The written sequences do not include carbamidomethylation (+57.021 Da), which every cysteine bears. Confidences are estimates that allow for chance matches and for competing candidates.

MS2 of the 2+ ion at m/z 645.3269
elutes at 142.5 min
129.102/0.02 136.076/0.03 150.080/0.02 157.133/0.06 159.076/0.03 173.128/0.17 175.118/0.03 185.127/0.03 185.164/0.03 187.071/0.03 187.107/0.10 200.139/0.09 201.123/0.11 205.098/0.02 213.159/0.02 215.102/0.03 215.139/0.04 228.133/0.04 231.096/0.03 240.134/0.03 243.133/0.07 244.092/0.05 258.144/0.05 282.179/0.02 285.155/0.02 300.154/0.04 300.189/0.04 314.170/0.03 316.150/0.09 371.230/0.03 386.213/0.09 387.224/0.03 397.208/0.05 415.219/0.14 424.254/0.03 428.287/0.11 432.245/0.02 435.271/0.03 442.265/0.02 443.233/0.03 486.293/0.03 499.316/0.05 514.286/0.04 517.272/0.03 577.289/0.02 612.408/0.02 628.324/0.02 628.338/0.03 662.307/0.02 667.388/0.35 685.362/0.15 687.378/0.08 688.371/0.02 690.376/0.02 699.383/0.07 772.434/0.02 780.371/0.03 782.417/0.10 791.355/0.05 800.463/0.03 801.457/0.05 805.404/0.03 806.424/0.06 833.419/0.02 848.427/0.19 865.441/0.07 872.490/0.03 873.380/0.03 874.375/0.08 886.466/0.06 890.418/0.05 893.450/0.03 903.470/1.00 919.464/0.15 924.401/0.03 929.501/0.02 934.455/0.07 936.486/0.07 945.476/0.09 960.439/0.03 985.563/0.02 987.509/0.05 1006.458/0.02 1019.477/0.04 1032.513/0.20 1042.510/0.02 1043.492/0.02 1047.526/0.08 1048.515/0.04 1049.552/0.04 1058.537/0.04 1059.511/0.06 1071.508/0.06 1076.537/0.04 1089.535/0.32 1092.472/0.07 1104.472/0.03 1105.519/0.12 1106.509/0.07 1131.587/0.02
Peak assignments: y(1) +R at 175.118 | y(4) +PGG at 386.213 | y(6) +EL at 628.338 | y(7) +G at 685.362 | y(8) +Y at 848.427 | y(9) +A at 919.464 | y(10) +E at 1048.515 | y(11) +G at 1105.519 | b(2) +AL at 185.127 | b(7) at 662.307 | b(8) +E at 791.355 | a(2) at 157.133 | Imm-Y at 136.076
Assignment: ALGEAYGELPGGR
How sure: fairly confident
Mods: none
Mass error: -1.5 ppm
Intensity explained: 15%
Cleavages seen: 9 of 12
Taxon: Schaalia odontolytica
Measured neutral mass: 1288.639 Da
Cleavage: one end was not made by the enzyme

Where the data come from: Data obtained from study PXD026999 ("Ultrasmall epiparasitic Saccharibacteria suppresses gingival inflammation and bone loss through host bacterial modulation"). This sample is of Schaalia odontolytica origin. Digest: trypsin. The instrument used was Orbitrap Fusion.